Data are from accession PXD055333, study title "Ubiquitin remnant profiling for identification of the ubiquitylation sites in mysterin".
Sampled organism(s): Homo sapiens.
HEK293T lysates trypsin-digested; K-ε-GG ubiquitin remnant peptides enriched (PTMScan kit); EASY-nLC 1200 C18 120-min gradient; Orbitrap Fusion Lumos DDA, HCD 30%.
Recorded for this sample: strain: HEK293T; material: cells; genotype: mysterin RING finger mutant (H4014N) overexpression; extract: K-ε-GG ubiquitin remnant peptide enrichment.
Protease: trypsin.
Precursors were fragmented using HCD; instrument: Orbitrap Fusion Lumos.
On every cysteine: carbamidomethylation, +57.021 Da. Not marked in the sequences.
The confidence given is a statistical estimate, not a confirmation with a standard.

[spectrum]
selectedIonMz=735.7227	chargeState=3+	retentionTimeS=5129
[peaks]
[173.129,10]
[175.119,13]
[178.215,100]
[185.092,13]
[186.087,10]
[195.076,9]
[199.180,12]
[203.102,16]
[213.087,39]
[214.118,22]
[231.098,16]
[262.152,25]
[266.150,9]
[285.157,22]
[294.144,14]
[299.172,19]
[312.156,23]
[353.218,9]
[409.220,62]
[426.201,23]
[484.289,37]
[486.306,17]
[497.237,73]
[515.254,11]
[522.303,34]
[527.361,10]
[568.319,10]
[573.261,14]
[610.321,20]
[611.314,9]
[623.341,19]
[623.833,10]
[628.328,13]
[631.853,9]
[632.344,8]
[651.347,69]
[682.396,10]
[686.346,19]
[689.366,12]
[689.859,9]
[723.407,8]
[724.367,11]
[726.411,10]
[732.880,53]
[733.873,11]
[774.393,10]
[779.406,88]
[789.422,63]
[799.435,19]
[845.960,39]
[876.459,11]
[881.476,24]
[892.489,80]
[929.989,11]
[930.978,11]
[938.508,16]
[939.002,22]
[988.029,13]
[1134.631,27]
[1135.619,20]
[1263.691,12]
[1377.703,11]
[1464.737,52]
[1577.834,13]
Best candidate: ETVNALISDQK[GG]LQEIFSR (high)
Chemical formula: C95H157N27O33
Error: +1.2 ppm
Bonds covered: 16 of 17
Protein: Lysine-specific demethylase 3B (KDM3B, Q7LBC6)
Protein positions: 176-193
Neutral mass: 2204.146 Da
Assigned peaks:
175.119 y1
186.087 int(NA)
203.102 a2
213.087 b2-H2O
214.118 int(VN)
231.098 b2
262.152 y2
285.157 int(VNA)
299.172 int(NAL)
312.156 b3-H2O
409.220 y3
426.201 b4-H2O
484.289 int(QK[GG]L)
497.237 b5-H2O
515.254 b5
522.303 y4
573.261 int(SDQK[GG])
610.321 b6-H2O
611.314 b6-NH3
623.341 y9-NH3²⁺
628.328 b6
631.853 y9²⁺
651.347 y5
689.366 y10²⁺
723.407 b7-H2O
724.367 y11-NH3²⁺
732.880 y11²⁺
779.406 y6
789.422 y12²⁺
845.960 y13²⁺
881.476 y14²⁺
892.489 y7
929.989 y15-NH3²⁺
938.508 y15²⁺
939.002 y15²⁺ 13C
988.029 y16²⁺
1134.631 y8
1377.703 y10
1464.737 y11
1577.834 y12